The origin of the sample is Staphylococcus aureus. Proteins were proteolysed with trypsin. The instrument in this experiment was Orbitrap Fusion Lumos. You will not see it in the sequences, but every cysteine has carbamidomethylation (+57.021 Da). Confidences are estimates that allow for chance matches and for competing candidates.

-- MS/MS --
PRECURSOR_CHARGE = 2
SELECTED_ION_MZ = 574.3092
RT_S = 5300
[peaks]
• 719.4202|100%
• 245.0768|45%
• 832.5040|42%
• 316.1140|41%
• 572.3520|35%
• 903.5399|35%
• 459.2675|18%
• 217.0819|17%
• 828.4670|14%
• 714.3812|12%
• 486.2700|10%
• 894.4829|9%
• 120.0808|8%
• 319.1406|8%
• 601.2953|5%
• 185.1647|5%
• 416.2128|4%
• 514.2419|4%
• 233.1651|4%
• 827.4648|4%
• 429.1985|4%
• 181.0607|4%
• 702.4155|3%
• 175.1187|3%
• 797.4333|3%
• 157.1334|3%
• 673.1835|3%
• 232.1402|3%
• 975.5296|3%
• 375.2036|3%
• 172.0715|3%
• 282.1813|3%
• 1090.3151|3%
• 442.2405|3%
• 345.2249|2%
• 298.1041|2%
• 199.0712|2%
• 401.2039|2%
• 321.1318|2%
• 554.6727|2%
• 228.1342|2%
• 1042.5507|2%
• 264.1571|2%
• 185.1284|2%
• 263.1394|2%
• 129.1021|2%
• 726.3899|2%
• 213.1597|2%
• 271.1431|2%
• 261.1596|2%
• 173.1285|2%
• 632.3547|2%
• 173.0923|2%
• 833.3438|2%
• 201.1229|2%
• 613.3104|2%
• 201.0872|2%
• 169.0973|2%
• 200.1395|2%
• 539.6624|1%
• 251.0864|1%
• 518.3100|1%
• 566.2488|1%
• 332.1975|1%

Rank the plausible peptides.
DEALFINIGR (prob. 0.99)

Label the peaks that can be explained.
719.4202 -> y6, 245.0768 -> b2, 832.5040 -> y7, 316.1140 -> b3, 572.3520 -> y5, 903.5399 -> y8, 459.2675 -> y4, 217.0819 -> a2, 120.0808 -> imm. F, 233.1651 -> int(LF-CO), 429.1985 -> b4, 175.1187 -> y1, 157.1334 -> int(AL-CO), 232.1402 -> y2, 375.2036 -> int(FIN), 442.2405 -> y4-NH3, 345.2249 -> y3, 298.1041 -> b3-H2O, 401.2039 -> a4, 228.1342 -> int(IN), 185.1284 -> int(AL), 261.1596 -> int(LF), 173.0923 -> int(EA-CO), 201.0872 -> int(EA), 200.1395 -> int(IN-CO), 332.1975 -> int(ALF)

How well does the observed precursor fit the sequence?
A theoretical m/z of 574.3089 puts the error at +0.5 ppm.

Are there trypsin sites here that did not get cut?
There are none.

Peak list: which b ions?
b2, b3 and b4.